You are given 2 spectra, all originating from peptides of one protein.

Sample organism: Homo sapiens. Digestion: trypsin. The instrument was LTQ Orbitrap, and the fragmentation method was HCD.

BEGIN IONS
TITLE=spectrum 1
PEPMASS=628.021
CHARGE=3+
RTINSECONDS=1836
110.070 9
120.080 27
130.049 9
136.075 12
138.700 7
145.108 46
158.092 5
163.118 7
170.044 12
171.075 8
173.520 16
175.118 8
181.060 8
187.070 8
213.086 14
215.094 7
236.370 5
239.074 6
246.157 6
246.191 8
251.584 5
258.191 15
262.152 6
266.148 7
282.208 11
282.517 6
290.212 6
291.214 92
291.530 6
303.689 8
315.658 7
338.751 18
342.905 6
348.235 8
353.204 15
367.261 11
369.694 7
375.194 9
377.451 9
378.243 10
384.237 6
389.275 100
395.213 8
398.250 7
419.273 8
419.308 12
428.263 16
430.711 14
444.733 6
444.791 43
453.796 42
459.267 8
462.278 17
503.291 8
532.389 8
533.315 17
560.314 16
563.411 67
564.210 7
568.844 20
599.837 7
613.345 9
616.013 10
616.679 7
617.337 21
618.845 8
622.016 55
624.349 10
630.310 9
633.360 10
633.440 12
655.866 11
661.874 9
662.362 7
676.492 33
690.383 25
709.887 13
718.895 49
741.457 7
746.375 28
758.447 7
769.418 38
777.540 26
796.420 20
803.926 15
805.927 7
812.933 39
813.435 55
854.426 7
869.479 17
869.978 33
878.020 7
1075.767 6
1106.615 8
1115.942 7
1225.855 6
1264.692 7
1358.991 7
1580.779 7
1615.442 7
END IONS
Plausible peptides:
* [iTRAQ4plex]-ISTGGGETEETLK[iTRAQ4plex]K[iTRAQ4plex] - very high
Peaks accounted for: 291.214 is y1; 563.411 is y2; 282.208 is y2²⁺; 676.492 is y3; 338.751 is y3²⁺; 777.540 is y4; 389.275 is y4²⁺; 453.796 is y5²⁺; 568.844 is y7²⁺; 633.360 is y8²⁺; 661.874 is y9²⁺; 690.383 is y10²⁺; 718.895 is y11²⁺; 769.418 is y12²⁺; 812.933 is y13²⁺; 258.191 is b1; 503.291 is b4; 560.314 is b5; 617.337 is b6; 746.375 is b7; 796.420 is b13²⁺; 444.791 is y5-H2O²⁺; 624.349 is y8-H2O²⁺; 709.887 is y11-H2O²⁺; 803.926 is y13-H2O²⁺; 428.263 is b3-H2O; 622.016 is prec-H2O³⁺; 187.070 is int(GE); 145.108 is tag ion; 813.435 is y13²⁺ iso1

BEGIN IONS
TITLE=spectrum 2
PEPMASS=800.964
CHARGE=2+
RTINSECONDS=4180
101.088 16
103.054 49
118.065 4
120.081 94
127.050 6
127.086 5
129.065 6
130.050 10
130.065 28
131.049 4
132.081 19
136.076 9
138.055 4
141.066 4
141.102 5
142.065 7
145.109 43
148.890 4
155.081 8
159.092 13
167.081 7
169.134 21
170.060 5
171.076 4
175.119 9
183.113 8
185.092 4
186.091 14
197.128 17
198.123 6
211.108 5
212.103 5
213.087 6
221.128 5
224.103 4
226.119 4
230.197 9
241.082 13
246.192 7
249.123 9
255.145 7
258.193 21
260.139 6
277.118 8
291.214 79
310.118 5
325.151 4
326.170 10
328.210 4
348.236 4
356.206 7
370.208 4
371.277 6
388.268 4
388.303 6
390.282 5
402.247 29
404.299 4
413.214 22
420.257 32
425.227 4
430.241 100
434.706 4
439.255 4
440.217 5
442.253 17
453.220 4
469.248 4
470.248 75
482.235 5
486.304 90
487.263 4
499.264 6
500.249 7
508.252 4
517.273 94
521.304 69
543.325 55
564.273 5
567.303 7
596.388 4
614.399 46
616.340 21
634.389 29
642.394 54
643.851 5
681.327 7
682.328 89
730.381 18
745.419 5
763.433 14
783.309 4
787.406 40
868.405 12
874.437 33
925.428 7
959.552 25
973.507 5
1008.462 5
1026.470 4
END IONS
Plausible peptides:
* [iTRAQ4plex]-IIDGVPVEITEK[iTRAQ4plex] - high
Peaks accounted for: 291.214 is y1; 420.257 is y2; 521.304 is y3; 634.389 is y4; 763.433 is y5; 959.552 is y7; 258.193 is b1; 371.277 is b2; 486.304 is b3; 543.325 is b4; 642.394 is b5; 402.247 is y2-H2O; 745.419 is y5-H2O; 230.197 is a1; 614.399 is a5; 326.170 is int(PVE); 439.255 is int(PVEI); 145.109 is tag ion

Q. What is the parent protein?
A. Periostin (POSTN, Q15063).

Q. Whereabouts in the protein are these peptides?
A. IIDGVPVEITEK (736-747), ISTGGGETEETLKK (765-778).

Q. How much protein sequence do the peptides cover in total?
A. 26 of 836 residues (3%).